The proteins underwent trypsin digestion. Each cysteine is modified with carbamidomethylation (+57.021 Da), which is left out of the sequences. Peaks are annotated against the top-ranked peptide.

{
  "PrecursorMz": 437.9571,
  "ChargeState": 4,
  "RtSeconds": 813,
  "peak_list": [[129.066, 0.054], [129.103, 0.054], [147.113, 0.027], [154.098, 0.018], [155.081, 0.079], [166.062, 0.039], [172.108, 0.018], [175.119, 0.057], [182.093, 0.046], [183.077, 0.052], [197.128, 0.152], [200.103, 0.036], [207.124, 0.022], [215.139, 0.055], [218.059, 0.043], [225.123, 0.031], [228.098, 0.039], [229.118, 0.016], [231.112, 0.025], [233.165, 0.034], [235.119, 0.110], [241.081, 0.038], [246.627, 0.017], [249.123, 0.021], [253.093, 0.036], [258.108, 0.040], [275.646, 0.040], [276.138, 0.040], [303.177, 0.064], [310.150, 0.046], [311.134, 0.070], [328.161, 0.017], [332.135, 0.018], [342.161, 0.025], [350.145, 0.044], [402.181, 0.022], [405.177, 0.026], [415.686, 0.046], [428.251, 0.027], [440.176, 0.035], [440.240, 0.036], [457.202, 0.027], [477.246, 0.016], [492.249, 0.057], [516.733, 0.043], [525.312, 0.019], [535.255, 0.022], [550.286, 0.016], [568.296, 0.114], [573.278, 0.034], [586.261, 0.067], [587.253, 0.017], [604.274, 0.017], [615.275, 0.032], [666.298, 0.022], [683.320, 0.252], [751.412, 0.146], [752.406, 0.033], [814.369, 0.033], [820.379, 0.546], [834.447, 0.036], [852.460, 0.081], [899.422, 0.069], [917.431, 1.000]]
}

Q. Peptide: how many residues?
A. The peptide has 14 residues.

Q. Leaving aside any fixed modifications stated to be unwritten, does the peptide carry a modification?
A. No, none to report.

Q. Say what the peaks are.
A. 175.119 (y1), 303.177 (y2), 440.240 (y3), 568.296 (y4), 683.320 (y5), 342.161 (y5²⁺), 820.379 (y6), 917.431 (y7), 516.733 (y8²⁺), 573.278 (y9²⁺), 200.103 (b2), 328.161 (b3), 457.202 (b4), 604.274 (b5), 550.286 (y4-H2O), 276.138 (y4-NH3²⁺), 666.298 (y5-NH3), 402.181 (y6-NH3²⁺), 899.422 (y7-H2O), 182.093 (b2-H2O), 183.077 (b2-NH3), 310.150 (b3-H2O), 311.134 (b3-NH3), 440.176 (b4-NH3), 586.261 (b5-H2O), 587.253 (b5-NH3), 814.369 (b7-H2O), 172.108 (a2), 207.124 (internal-PH-CO), 229.118 (internal-LD), 235.119 (internal-PH), 253.093 (internal-HD), 258.108 (internal-QE), 350.145 (internal-DPH), 405.177 (internal-QEF)

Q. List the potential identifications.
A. QAQEFLDPHDQHQR
Probability correct: 0.99

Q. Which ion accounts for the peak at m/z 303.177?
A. m/z 303.177: y2, the last 2 residues (QR), charge 1+.

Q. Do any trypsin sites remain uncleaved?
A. Missed sites: 0.